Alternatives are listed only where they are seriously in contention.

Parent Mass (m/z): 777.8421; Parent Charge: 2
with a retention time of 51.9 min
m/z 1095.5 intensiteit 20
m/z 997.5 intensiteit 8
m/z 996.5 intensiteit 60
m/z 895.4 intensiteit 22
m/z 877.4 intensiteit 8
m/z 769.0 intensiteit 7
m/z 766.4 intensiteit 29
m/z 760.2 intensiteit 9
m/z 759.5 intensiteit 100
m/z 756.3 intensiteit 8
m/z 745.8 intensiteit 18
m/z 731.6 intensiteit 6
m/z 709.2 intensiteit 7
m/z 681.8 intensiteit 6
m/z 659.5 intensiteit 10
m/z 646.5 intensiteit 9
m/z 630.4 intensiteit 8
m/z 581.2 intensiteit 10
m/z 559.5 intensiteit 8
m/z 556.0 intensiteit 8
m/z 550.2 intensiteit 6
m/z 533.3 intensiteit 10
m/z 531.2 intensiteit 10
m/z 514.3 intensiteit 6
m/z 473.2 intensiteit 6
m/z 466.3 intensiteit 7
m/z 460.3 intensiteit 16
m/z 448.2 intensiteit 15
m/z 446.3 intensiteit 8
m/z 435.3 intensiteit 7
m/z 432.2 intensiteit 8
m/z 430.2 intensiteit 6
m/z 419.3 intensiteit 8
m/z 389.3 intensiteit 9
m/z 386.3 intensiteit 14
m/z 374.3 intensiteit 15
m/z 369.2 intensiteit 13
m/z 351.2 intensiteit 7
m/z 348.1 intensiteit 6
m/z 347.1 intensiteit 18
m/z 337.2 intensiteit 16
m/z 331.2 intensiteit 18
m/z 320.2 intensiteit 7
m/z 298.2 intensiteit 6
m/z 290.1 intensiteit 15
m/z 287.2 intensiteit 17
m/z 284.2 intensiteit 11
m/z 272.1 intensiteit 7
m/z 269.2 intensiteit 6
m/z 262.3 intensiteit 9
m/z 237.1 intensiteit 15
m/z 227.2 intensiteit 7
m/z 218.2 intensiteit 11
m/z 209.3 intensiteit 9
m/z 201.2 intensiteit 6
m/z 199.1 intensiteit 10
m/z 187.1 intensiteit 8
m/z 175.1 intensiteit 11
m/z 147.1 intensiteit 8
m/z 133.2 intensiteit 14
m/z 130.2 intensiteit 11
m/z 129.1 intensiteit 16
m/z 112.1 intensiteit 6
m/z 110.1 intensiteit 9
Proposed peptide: LGC[Carbamidomethyl]EVTEGQDEW[Trp->Kynurenin]K, fairly high, 90%
Calculated monoisotopic mass: 1553.6668 Da
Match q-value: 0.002
Observed mass: 1553.670 Da
Stretches of unproven order: L1-C3
Assigned peaks:
ion	m/z
y1-H2O	129.1
y1	147.1
y2-NH3	320.2
b3	331.2
y2	337.2
a4	432.2
y3-H2O or y7 2+	448.2
b4	460.3
y3	466.3
a5	531.2
b5	559.5
y4	581.2
y5	709.2
y6	766.4
p-H2O 2+	769.0
y7-H2O	877.4
y7	895.4
y8	996.5
y8 13C	997.5
y9	1095.5

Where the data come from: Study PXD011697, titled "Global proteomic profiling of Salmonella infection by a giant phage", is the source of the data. Sample origin: Salmonella phage SPN3US. Proteins were digested with trypsin. Measured on Orbitrap Fusion Lumos. Fragment masses are of low resolution, good to about 0.5 m/z.